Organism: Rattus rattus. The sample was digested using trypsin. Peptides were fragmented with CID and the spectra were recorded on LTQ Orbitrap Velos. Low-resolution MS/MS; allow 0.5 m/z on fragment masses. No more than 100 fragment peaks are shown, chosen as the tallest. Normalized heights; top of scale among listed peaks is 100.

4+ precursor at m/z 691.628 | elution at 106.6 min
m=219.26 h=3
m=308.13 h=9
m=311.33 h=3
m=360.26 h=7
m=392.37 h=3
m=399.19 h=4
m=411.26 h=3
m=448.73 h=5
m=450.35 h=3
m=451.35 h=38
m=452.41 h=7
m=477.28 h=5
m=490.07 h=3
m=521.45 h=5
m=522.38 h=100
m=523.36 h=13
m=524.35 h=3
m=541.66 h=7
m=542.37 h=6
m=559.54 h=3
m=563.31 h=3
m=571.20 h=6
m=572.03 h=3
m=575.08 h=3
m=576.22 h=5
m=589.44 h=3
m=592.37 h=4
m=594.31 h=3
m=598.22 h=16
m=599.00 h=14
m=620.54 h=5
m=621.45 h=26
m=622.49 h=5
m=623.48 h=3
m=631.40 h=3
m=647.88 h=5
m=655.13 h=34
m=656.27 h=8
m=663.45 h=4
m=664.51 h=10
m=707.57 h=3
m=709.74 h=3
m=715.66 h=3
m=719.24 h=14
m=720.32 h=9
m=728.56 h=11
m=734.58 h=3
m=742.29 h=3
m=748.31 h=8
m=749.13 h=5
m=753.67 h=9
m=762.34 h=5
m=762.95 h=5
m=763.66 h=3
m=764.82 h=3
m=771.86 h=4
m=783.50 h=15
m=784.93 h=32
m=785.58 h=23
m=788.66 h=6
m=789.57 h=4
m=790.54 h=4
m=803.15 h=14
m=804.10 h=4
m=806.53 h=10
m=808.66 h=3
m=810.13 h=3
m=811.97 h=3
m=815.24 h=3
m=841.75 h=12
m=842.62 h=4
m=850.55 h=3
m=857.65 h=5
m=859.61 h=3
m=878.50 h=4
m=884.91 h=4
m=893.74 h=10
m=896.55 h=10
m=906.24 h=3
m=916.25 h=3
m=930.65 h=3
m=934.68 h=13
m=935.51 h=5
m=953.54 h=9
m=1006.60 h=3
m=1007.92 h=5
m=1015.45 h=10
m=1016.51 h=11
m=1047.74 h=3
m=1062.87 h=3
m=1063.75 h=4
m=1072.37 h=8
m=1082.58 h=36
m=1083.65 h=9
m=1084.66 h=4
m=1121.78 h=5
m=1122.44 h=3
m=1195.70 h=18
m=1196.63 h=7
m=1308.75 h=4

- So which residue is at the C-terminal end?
  Lysine, symbol K.

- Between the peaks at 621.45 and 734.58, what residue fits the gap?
  The distance between the peaks is 113.13, which fits the residue mass of leucine or isoleucine (L/I), 113.08.

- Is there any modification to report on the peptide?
  Yes, it bears an iTRAQ 8-plex tag on the N-terminus and an iTRAQ 8-plex tag on K19.

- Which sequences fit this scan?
  1) (itraq8)-SFDELGEIIQSVYEDLVAK(itraq8), 99%

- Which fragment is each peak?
  b1	392.37
y1	451.35
y1 isotope	452.41
y2	522.38
y2 isotope	523.36
y3	621.45
y3 isotope	622.49
b9++	655.13
y9++	664.51
y10++	728.56
y4	734.58
b11-H2O++	753.67
b4	783.50
y11++	784.93
b12-H2O++	803.15
b12++	811.97
y12++	841.75
b5-H2O	878.50
b13++	893.74
b5	896.55
y13++	906.24
y14++	934.68
b6	953.54
b15++	1015.45
b16++	1072.37
b7	1082.58
b7 isotope	1083.65
b8	1195.70
b8 isotope	1196.63
b9	1308.75

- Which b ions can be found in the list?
  b1, b4, b5, b6, b7, b8, b9, b12, b13, b15 and b16.